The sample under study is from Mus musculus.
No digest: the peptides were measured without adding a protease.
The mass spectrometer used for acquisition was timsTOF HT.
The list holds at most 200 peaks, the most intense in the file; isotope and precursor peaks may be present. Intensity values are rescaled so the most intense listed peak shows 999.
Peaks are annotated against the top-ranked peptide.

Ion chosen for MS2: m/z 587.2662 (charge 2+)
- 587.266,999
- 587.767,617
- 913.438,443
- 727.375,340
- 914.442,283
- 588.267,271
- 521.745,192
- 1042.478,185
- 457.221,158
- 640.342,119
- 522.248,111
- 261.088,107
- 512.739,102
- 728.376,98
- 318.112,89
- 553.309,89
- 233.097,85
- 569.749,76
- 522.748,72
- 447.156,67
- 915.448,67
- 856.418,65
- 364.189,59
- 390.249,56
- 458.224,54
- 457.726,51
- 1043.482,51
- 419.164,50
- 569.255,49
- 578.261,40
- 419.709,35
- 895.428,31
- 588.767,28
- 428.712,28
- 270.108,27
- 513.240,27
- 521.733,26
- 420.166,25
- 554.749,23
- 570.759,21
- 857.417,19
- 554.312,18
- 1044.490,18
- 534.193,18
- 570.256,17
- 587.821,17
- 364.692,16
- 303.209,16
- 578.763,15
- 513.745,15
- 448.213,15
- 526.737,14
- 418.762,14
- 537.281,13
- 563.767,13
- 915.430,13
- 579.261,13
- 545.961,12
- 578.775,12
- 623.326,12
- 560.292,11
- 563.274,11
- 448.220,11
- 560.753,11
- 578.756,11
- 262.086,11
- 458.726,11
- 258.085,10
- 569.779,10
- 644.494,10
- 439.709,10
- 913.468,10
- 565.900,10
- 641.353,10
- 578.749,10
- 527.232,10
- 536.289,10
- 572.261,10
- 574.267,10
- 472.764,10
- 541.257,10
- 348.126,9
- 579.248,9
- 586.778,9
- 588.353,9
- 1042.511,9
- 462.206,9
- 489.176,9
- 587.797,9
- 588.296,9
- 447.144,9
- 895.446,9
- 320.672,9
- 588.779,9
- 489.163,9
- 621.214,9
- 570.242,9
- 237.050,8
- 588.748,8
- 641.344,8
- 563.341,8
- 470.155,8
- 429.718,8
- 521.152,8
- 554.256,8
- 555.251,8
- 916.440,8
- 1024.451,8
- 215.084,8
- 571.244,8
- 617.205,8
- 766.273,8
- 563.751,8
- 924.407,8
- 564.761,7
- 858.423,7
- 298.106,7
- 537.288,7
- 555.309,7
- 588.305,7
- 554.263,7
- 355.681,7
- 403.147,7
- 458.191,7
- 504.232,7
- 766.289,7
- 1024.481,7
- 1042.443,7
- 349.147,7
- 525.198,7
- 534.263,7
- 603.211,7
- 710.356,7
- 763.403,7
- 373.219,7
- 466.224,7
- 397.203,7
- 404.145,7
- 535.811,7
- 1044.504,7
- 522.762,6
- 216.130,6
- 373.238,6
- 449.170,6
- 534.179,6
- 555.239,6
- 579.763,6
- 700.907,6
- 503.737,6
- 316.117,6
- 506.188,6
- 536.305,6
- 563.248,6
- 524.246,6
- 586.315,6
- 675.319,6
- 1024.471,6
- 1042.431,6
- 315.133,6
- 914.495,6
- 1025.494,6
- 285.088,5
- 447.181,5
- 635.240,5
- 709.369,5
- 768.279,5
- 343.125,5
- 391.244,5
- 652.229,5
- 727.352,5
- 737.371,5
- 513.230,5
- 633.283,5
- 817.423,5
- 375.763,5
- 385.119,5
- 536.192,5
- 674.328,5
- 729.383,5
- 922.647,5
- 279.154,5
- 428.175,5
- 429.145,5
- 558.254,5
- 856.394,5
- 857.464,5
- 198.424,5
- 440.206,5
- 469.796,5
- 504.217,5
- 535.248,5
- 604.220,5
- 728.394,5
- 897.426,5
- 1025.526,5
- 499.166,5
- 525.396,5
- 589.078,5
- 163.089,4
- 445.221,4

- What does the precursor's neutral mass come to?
  It is 1172.518 Da, since (m/z − 1.00728) × 2 gives that value.

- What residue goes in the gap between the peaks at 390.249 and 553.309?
  A residue mass of 163.063, that of tyrosine (Y), matches the observed gap of 163.060.

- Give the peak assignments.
  a2 233.10, b2 261.09, internal-EGE-H2O 298.11, y2 303.21, internal-EGE 316.12, b3 318.11, y5++ 320.67, y6-NH3++ 355.68, y6++ 364.19, y6++ isotope 364.69, y3-NH3 373.22, y3 390.25, internal-EGES 403.15, y7-H2O++ 419.71, y7++ 428.71, b4-H2O 429.15, b4 447.16, y8-H2O++ 448.22, y8++ 457.22, y8++ isotope 457.73, y8++ 2nd isotope 458.22, y8++ 3rd isotope 458.73, a5 506.19, y9-H2O++ 512.74, y9-NH3++ 513.23, y9-H2O++ isotope 513.24, y9-H2O++ 2nd isotope 513.75, y9++ 521.75, y9++ isotope 522.25, y9++ 2nd isotope 522.75, b5 534.19, y4-NH3 536.29, y4 553.31, y4 isotope 554.31, precursor-H2O++ 578.26, precursor-NH3++ 578.75, precursor-H2O++ isotope 578.76, precursor-H2O++ 2nd isotope 579.26, precursor-H2O++ 3rd isotope 579.76, precursor++ 587.27, precursor++ isotope 587.77, precursor++ 2nd isotope 588.27, b6-H2O 603.21, b6-H2O isotope 604.22, b6 621.21, y5-NH3 623.33, y5 640.34, y5 isotope 641.34, y6-H2O 709.37, y6-NH3 710.36, y6 727.38, y6 isotope 728.38, y6 2nd isotope 729.38, b7-H2O 766.27, y7 856.42, y7 isotope 857.42, y7 2nd isotope 858.42, y8-H2O 895.43, y8 913.44, y8 isotope 914.44, y8 2nd isotope 915.45, y9-H2O 1024.48, y9 1042.48, y9 isotope 1043.48, y9 2nd isotope 1044.49

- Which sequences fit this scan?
  MEGESSYSKR (prob. 0.99)